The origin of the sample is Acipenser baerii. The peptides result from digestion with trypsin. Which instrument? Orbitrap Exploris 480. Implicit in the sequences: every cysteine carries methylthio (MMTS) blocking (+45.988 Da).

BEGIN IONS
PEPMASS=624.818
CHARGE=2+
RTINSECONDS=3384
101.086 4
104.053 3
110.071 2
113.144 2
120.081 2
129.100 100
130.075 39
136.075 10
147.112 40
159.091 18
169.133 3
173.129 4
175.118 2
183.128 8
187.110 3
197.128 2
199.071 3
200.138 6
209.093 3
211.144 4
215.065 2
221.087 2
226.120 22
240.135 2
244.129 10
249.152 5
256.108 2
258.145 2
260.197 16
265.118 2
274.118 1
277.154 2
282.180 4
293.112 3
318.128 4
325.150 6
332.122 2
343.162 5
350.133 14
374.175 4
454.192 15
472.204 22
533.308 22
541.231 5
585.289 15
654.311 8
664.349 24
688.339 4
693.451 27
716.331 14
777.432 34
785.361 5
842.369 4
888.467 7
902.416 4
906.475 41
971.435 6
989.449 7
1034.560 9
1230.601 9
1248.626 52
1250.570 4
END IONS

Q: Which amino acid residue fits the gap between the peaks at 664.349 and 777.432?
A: Gap 113.083: leucine or isoleucine (L/I), residue mass 113.084.

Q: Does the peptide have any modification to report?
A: Yes, specifically acetylation on the N-terminus.

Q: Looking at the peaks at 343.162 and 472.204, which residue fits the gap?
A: The residue mass of glutamate (E) is 129.043, which matches the gap of 129.042.

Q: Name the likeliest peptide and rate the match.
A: (ac)-GDKELMWSLK - almost certain, 99%

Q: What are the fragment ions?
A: precursor at 1248.63 | y7 at 906.48 | y1 at 147.11 | y6 at 777.43 | y5 at 664.35 | b4 at 472.20 | y4 at 533.31 | imm. W at 159.09 | y2 at 260.20 | b5 at 585.29 | b4-H2O at 454.19 | b6 at 716.33 | internal DK at 244.13 | y8 at 1034.56 | y7-H2O at 888.47 | b8 at 989.45 | b8-H2O at 971.44 | b3-H2O at 325.15 | b3 at 343.16 | internal ELM at 374.18 | internal MW at 318.13 | b7 at 902.42 | imm. M at 104.05 | internal KE-H2O at 240.14 | b2 at 215.07 | internal KE at 258.15 | internal WS-H2O at 256.11 | internal WS at 274.12

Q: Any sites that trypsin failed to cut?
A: 1 missed: after K3.

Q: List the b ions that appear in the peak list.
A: b2, b3, b4, b5, b6, b7 and b8.

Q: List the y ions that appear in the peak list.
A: y1, y2, y4, y5, y6, y7 and y8.